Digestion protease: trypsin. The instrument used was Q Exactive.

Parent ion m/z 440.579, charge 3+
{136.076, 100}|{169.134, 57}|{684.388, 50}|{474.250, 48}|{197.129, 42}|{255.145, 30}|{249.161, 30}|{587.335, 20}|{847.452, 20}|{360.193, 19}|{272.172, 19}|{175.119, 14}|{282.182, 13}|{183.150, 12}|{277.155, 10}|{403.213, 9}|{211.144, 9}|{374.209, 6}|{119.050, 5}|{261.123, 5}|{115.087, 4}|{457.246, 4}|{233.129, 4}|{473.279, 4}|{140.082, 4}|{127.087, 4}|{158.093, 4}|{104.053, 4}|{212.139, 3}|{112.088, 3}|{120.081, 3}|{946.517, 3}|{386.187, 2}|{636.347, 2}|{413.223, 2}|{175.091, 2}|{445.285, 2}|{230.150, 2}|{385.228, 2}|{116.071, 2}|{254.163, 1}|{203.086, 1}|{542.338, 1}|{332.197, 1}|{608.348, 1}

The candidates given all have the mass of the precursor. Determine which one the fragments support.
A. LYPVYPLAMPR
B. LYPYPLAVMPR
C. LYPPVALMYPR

A: LYPVYPLAMPR. The b and y ion matches total 12 for A, 6 for B and 5 for C.

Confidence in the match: 0.99
Peak annotations: 175.12 y(1) +R | 272.17 y(2) +P | 403.21 y(3) +M | 474.25 y(4) +A | 587.34 y(5) +L | 684.39 y(6) +P | 847.45 y(7) +Y | 946.52 y(8) +V | 277.16 b(2) +LY | 374.21 b(3) +P | 473.28 b(4) +V | 636.35 b(5) +Y | 158.09 y(1)-NH3 | 254.16 y(2)-H2O | 255.15 y(2)-NH3 | 386.19 y(3)-NH3 | 249.16 a(2) | 445.29 a(4) | 608.35 a(5) | 169.13 int. PV-CO | 175.09 int. AM-CO | 183.15 int. PL-CO | 197.13 int. PV | 203.09 int. AM | 211.14 int. PL | 233.13 int. YP-CO | 261.12 int. YP | 282.18 int. PLA | 360.19 int. YPV | 413.22 int. PLAM | 457.25 int. PVYP | 104.05 imm. M | 112.09 imm. R-NH3 | 136.08 imm. Y